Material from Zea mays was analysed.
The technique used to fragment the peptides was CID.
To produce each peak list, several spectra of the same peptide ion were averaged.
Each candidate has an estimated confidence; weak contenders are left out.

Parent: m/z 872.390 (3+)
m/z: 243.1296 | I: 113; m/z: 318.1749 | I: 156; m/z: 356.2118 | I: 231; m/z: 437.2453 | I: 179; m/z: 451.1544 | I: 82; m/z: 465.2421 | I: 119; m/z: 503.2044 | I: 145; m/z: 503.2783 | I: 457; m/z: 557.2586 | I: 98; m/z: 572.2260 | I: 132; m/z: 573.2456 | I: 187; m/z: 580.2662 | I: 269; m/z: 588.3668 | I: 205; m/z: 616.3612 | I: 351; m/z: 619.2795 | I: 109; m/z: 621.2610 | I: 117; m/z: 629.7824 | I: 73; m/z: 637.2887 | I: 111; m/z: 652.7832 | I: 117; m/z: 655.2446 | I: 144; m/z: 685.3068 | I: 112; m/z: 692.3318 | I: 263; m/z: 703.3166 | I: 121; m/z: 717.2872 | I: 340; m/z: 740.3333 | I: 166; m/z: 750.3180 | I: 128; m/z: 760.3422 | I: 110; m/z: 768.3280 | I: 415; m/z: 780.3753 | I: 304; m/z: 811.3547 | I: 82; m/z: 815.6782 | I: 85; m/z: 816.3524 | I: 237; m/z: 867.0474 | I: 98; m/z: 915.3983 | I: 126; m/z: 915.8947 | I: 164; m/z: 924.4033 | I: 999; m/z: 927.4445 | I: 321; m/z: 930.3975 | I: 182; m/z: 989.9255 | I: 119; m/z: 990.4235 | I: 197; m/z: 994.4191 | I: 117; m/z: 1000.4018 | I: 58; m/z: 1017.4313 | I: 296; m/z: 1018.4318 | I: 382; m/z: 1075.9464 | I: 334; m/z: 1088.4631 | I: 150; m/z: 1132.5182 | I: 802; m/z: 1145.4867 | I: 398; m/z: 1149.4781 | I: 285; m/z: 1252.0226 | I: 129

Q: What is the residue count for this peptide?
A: It has 24 residues.

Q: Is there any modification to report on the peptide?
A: Yes, it carries carbamidomethylation on C19.

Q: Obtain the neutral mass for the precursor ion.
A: The neutral mass is 2614.148 Da, from (m/z − 1.00728) × 3.

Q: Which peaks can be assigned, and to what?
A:
* 557.2586 = y5
* 717.2872 = y6
* 816.3524 = y7
* 930.3975 = y8
* 1017.4313 = y9
* 1088.4631 = y10
* 1145.4867 = y11
* 573.2456 = y11++
* 629.7824 = y12++
* 811.3547 = y15++
* 924.4033 = y17++
* 989.9255 = y18++
* 1018.4318 = y19++
* 1075.9464 = y20++
* 1149.4781 = y21++
* 815.6782 = y22+++
* 318.1749 = b3
* 465.2421 = b4
* 580.2662 = b5
* 637.2887 = b6
* 768.3280 = b7
* 994.4191 = b9
* 1000.4018 = y9-NH3
* 915.3983 = y17-H2O++
* 915.8947 = y17-NH3++
* 619.2795 = b6-H2O
* 750.3180 = b7-H2O
* 437.2453 = a4
* 740.3333 = a7
* 451.1544 = internal-FDGM
* 503.2044 = internal-PEFE
* 703.3166 = internal-PEFESL
* 990.4235 = y18++ iso1

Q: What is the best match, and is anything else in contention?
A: LGFFDGMPEFESLGASNVC[Carbamidomethyl]TDGHK (firm, 99%)